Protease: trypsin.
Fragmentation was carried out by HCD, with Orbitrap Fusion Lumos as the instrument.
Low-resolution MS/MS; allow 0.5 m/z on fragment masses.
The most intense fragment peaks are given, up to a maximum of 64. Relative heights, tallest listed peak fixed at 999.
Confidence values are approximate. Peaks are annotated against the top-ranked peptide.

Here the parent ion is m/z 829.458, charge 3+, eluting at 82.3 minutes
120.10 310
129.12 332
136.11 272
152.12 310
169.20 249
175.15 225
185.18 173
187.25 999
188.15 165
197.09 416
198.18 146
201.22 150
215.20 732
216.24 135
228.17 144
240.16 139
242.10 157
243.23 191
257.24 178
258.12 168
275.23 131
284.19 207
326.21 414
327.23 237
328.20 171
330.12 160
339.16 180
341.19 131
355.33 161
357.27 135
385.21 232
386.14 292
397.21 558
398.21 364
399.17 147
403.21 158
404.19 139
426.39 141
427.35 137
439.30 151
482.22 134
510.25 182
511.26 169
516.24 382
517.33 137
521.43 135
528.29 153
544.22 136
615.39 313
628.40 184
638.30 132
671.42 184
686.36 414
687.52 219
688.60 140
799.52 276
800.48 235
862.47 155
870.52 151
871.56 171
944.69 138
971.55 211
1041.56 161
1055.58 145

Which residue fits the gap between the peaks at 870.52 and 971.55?
A difference of 101.03 is observed; it matches threonine (T), residue mass 101.05.

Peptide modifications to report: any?
Yes, it is modified: oxidation on M15.

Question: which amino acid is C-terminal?
K, lysine.

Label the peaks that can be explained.
mz,ion
187.25,a_2
215.20,b_2
197.09,b_2-H2O
686.36,y_6 or b_7
516.24,y_4
129.12,y_1-H2O
615.39,y_5
799.52,y_7
385.21,b_4
971.55,y_9
628.40,b_13++
403.21,y_3
528.29,b_11++
870.52,y_8
1055.58,b_11
517.33,y_4 isotope
357.27,a_4
275.23,y_2

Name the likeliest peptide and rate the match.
{"TLLGADDKAGIAEIM(ox)TALAVLQQK": "confident"}

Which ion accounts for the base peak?
The ion observed at m/z 187.25 is a_2. It represents the first 2 residues (TL), charge 1+, minus CO.

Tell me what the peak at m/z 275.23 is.
Peak at m/z 275.23, assigned y_2: the last 2 residues (QK), charge 1+.

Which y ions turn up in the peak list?
y2, y3, y4, y5, y7, y8 and y9.